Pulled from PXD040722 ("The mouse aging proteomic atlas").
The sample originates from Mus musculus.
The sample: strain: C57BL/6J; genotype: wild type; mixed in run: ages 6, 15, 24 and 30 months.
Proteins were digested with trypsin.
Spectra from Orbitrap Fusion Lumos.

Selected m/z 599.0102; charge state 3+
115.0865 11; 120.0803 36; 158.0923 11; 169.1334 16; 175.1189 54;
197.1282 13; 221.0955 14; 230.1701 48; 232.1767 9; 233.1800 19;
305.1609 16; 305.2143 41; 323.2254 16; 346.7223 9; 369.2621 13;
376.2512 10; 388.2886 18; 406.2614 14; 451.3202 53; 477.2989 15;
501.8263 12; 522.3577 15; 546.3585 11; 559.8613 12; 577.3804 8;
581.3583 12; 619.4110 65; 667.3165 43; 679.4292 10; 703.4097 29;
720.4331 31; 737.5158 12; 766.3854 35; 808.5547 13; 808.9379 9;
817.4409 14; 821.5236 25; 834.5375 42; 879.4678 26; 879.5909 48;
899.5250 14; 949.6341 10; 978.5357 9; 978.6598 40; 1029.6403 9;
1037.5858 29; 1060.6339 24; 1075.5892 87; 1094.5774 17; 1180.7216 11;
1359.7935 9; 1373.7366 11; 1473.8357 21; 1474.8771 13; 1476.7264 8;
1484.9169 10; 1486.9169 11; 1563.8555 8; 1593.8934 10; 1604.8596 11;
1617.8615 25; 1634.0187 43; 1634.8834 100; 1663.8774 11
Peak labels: 175.1189: y1, 667.3165: y6, 766.3854: y7, 879.4678: y8, 978.5357: y9, 1075.5892: y10, 406.2614: b1, 477.2989: b2, 720.4331: b4, 1029.6403: b7, 1359.7935: b11, 1473.8357: b12, 158.0923: y1-NH3, 305.1609: y2-NH3, 703.4097: b4-NH3, 899.5250: b6-NH3, 120.0803: imm(F), 305.2143: tag ion
Best candidate: (tmtpro)-TASRPVIVGSSNFR (99%)
Matched intensity: 34%; Protein: Phosphatidylinositol-3,5-bisphosphate 3-phosphatase MTMR6 (Mtmr6, Q8VE11); Protein's organism: Mus musculus; Measured neutral mass: 1794.009 Da